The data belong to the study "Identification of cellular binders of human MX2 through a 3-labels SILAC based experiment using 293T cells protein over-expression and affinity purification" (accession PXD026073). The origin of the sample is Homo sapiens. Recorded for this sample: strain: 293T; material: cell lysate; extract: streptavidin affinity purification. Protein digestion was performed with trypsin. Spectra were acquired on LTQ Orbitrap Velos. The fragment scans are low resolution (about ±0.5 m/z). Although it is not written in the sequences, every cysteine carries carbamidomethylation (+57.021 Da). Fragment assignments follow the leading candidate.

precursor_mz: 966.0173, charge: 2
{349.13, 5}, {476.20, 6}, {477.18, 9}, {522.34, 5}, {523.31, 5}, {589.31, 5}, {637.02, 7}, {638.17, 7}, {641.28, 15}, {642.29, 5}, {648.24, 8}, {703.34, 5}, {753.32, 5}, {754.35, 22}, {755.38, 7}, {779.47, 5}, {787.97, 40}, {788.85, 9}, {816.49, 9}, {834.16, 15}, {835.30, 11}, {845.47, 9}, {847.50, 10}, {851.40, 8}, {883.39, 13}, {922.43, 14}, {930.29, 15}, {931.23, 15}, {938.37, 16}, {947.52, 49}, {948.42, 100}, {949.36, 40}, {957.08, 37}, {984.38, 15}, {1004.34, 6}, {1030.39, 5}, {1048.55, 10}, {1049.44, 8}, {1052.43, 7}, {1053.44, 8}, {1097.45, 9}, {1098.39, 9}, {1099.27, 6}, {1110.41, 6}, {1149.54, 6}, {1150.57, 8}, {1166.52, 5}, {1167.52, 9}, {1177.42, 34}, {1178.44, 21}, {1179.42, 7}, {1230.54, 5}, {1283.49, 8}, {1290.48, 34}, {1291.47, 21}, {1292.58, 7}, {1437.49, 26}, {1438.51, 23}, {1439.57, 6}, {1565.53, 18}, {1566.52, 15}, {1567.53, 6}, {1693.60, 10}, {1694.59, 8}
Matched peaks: 641.28 (y5) | 754.35 (y6) | 883.39 (y7) | 984.38 (y8) | 1097.45 (y9) | 1283.49 (y10) | 787.97 (y12^2) | 845.47 (y13^2) | 648.24 (b5) | 834.16 (b6) | 947.52 (b7) | 1048.55 (b8) | 1177.42 (b9) | 589.31 (b9^2) | 1290.48 (b10) | 1437.49 (b11) | 1565.53 (b12) | 1693.60 (b13) | 847.50 (b13^2) | 349.13 (y3-NH3) | 476.20 (y4-H2O) | 477.18 (y4-NH3) | 930.29 (b7-NH3) | 1030.39 (b8-H2O) | 1149.54 (a9) | 957.08 (p-H2O^2) | 755.38 (y6 M+1) | 1049.44 (b8 M+1) | 1178.44 (b9 M+1) | 1291.47 (b10 M+1) | 1438.51 (b11 M+1) | 1566.52 (b12 M+1) | 1694.59 (b13 M+1)
Leading candidate: LQDR[Label:13C(6)]EWLTELFQQSK[Label:2H(4)]
Match confidence: 99%
Mods: a heavy SILAC label on R4 and a SILAC label on K15 | Calculated mass: 1930.0194 Da | Mass error: +0.4 ppm | Bonds covered: 11 of 14 | Protein's organism: Homo sapiens | Residues the ladder does not order: L1-Q2, R4-E5, S14-K15